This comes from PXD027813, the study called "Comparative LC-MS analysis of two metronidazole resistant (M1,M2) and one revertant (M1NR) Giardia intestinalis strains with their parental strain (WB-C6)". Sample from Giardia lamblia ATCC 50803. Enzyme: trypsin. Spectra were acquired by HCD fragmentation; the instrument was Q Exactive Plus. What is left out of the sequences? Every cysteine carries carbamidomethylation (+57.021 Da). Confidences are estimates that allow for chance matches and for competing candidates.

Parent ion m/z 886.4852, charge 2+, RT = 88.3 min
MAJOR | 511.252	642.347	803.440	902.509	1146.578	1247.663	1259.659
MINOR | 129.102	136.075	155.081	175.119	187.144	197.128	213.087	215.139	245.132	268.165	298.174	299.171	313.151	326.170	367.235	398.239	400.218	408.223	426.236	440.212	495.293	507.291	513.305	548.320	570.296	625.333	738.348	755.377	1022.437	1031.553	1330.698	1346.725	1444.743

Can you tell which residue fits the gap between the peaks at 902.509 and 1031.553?
A residue mass of 129.043, that of glutamate (E), matches the observed gap of 129.044.

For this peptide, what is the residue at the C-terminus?
Residue: arginine (R).

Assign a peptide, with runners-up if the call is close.
ITLNALDEVPSAPLYR [near certain]

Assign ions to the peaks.
m/z 136.075: Y immonium
m/z 175.119: y1
m/z 187.144: a2
m/z 197.128: b2-H2O
m/z 215.139: b2
m/z 299.171: int LNA
m/z 326.170: int EVP
m/z 400.218: int TLNA
m/z 495.293: b5-H2O
m/z 513.305: b5
m/z 548.320: y4
m/z 803.440: y7
m/z 902.509: y8
m/z 1031.553: y9
m/z 1146.578: y10
m/z 1259.659: y11
m/z 1330.698: y12
m/z 1444.743: y13

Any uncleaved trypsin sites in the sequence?
Zero missed sites.